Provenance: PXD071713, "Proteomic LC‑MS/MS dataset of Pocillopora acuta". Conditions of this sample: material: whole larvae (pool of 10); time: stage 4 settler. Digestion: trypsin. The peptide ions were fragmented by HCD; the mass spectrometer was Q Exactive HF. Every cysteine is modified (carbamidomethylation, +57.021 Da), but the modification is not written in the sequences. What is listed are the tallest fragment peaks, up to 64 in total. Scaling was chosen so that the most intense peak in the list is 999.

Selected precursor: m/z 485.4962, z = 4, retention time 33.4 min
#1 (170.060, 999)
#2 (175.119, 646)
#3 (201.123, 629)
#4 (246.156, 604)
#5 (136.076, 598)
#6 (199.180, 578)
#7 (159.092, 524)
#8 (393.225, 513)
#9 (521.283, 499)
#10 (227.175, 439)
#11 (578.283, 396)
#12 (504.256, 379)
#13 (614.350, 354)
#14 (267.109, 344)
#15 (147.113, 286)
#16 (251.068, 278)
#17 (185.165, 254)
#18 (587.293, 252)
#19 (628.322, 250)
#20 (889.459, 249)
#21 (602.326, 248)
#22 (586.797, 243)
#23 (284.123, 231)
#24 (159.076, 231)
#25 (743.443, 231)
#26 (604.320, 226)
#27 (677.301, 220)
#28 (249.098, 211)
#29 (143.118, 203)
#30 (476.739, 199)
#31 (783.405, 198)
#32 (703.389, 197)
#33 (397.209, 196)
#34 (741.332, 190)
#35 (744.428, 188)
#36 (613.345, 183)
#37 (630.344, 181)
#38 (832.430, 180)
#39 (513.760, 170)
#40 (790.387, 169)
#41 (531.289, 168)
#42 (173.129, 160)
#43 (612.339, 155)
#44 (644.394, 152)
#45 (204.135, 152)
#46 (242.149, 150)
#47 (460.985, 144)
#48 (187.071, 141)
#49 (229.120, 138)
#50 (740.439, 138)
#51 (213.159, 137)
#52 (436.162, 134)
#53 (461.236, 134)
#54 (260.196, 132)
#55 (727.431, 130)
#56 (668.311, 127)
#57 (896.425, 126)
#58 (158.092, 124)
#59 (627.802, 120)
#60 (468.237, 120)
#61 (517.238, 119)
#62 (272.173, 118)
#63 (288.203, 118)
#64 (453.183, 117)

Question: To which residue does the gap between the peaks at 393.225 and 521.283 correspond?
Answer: Subtraction gives 128.058, which matches the residue mass of glutamine (Q) (128.059).

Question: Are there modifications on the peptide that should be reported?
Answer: Yes, the peptide has oxidation on M11.

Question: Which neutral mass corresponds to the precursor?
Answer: With 1.00728 as the proton mass, (m/z − 1.00728) × 4 = 1937.956 Da.

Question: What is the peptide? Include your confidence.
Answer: WEHLQLVHEVM(ox)QFAR
Conf.: very strong

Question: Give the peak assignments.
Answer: 158.092 is y1-NH3, 159.092 is immonium W, 175.119 is y1, 246.156 is y2, 393.225 is y3, 453.183 is b3, 504.256 is y4-NH3, 513.760 is b8-NH3++, 521.283 is y4, 578.283 is b9-NH3++, 586.797 is b9++, 604.320 is y5-CH4SO, 668.311 is y5, 677.301 is b5-NH3, 703.389 is y6-CH4SO, 790.387 is b6-NH3, 832.430 is y7-CH4SO, 889.459 is b7-NH3, 896.425 is y7

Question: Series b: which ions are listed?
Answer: b3 and b9.

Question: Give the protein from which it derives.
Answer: Spectrin beta chain (pdam_00022327, A0A3M6TEK8, Pocillopora damicornis), residues 1927 to 1941 (other genes whose proteins hold it: 1).

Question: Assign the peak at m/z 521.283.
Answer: The peak at m/z 521.283 comes from y4, that is, the last 4 residues (QFAR), charge 1+.